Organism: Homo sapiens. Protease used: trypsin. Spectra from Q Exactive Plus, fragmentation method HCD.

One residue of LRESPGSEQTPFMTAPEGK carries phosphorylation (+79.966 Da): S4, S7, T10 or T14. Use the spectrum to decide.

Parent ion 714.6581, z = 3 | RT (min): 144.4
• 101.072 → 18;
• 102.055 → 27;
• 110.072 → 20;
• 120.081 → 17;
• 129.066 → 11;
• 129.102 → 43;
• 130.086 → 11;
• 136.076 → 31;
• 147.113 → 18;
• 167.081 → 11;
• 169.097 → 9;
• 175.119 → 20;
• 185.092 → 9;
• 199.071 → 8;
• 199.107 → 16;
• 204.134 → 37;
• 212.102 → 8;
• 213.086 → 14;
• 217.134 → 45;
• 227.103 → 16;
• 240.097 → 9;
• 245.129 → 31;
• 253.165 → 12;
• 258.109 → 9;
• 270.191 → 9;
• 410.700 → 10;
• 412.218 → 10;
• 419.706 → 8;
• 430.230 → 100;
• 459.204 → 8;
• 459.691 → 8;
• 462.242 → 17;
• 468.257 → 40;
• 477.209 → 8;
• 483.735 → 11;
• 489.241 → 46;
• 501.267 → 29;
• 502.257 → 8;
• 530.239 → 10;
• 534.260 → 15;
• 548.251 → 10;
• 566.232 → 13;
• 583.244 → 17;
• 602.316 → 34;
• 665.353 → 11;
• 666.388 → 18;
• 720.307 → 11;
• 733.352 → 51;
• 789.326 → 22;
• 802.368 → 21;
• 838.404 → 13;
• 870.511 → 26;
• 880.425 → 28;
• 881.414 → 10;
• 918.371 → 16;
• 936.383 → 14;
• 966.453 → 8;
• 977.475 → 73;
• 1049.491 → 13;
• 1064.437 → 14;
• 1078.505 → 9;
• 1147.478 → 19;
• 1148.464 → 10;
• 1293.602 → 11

For b4 at 566.232 and b6 at 720.307, S4 gives a match and placement on S7 gives none. The modification must be on S4, not on T10, to fit b4 at 566.232, b8 at 936.383 and b9 at 1064.437. Evidence: y9(2+) at 489.241, y7 at 733.352 and y9 at 977.475. Fits S4. Does not fit T14. Site: S4. Peptide: LRES(+79.97)PGSEQTPFMTAPEGK.

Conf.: 99%
Peaks accounted for: [(147.113, "y1"), (204.134, "y2"), (430.230, "y4"), (501.267, "y5"), (602.316, "y6"), (733.352, "y7"), (880.425, "y8"), (977.475, "y9"), (489.241, "y9(2+)"), (270.191, "b2"), (566.232, "b4"), (720.307, "b6"), (936.383, "b8"), (1064.437, "b9"), (583.244, "b10(2+)"), (129.102, "y1-H2O"), (130.086, "y1-NH3"), (412.218, "y4-H2O"), (253.165, "b2-NH3"), (468.257, "b4-H3PO4"), (789.326, "b7-H2O"), (838.404, "b8-H3PO4"), (918.371, "b8-H2O"), (419.706, "b8-H3PO4(2+)"), (459.691, "b8-H2O(2+)"), (966.453, "b9-H3PO4"), (483.735, "b9-H3PO4(2+)"), (1147.478, "b10-H2O"), (1148.464, "b10-NH3"), (534.260, "b10-H3PO4(2+)"), (169.097, "int(AP)"), (199.107, "int(TP)"), (217.134, "int(PF-CO)"), (227.103, "int(PE)"), (240.097, "int(EQ-H2O)"), (245.129, "int(PF)"), (258.109, "int(EQ)"), (548.251, "int(PFMTA)"), (101.072, "imm Q"), (102.055, "imm E"), (120.081, "imm F")]